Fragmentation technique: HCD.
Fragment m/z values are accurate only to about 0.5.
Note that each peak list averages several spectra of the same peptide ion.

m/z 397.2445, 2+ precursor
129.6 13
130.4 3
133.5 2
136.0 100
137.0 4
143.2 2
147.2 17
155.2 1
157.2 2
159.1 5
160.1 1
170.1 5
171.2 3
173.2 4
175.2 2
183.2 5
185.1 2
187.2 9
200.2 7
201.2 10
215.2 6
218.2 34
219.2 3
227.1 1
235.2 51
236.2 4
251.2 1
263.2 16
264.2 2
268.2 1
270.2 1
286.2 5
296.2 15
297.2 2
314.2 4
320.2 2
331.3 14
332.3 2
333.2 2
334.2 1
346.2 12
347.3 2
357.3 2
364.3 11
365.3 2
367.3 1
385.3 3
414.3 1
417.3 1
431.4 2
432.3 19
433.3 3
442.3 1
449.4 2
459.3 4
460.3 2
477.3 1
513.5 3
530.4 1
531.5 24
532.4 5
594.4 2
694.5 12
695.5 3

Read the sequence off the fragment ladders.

The 2+ precursor at m/z 397.2445 corresponds to a neutral mass of 792.474 Da.

y ladder as read from the C-terminus, with water plus a proton (19.018) as the base:
y1 147.2: +128.2 = K/Q
y2 218.2: +71.0 = A
y3 331.3: +113.1 = L/I
y4 432.3: +101.0 = T
y5 531.5: +99.2 = V
y6 694.5: +163.0 = Y
Step from the final y ion to the whole peptide (MH+): 99.0 = V

Match = VYVTIAK, mass (calc.) = 792.475 Da. These steps cannot tell L from I or K from Q.

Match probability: 0.99
Peak assignments: y1 147.2; y2 218.2; y3 331.3; y4 432.3; y5 531.5; y6 694.5; b2 263.2; y2-H2O 200.2; y2-NH3 201.2; y3-NH3 314.2; y5-H2O 513.5; a2 235.2; Y immonium 136.0; y4 isotope 433.3; y5 isotope 532.4; y6 isotope 695.5